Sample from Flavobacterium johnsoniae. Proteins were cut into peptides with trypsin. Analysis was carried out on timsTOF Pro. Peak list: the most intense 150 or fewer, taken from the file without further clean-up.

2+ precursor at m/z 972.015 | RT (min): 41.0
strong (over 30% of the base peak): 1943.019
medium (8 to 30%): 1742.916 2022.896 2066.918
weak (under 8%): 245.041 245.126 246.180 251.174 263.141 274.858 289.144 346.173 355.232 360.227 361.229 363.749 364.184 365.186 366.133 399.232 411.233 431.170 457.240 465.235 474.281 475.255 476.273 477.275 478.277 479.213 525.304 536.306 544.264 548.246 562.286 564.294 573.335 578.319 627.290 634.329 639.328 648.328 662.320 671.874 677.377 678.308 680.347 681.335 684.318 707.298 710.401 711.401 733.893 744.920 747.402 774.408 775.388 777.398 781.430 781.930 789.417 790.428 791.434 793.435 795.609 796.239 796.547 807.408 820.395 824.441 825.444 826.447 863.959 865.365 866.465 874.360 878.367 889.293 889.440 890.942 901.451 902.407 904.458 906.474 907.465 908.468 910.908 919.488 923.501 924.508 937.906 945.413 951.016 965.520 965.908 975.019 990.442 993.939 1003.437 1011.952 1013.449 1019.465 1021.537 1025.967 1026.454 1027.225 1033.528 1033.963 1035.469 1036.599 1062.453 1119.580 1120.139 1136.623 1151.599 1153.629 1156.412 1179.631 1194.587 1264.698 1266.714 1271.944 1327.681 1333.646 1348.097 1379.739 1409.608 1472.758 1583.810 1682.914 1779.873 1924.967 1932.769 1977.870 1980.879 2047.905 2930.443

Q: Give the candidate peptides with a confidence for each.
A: TVYLSDLDIVNHVNNVK
Chance of being right: 99%

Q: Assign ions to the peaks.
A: 246.180 = y_2 | 346.173 = b_3-H2O | 360.227 = y_3 | 361.229 = y_3 iso1 | 364.184 = b_3 | 365.186 = b_3 iso1 | 457.240 = y_4-NH3 | 477.275 = b_4 | 478.277 = b_4 iso1 | 564.294 = b_5 | 573.335 = y_5 | 710.401 = y_6 | 711.401 = y_6 iso1 | 733.893 = y_13++ | 774.408 = b_7-H2O | 781.430 = y_14-H2O++ | 781.930 = y_14-H2O++ iso1 | 790.428 = y_14++ | 807.408 = y_7-NH3 | 824.441 = y_7 | 889.440 = b_8-H2O | 906.474 = y_8-NH3 | 923.501 = y_8 | 924.508 = y_8 iso1 | 1036.599 = y_9 | 1119.580 = b_10 | 1264.698 = y_11 | 1379.739 = y_12 | 1583.810 = b_14 | 1742.916 = y_15 | 1779.873 = b_16-NH3

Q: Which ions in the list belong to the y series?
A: y2, y3, y5, y6, y7, y8, y9, y11, y12, y13, y14 and y15.

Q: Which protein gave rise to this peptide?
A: Acyl-[acyl-carrier-protein] thioesterase (BKM63_15000, A0A1J7BQP8), residues 164 to 180 (shared; other genes: 1).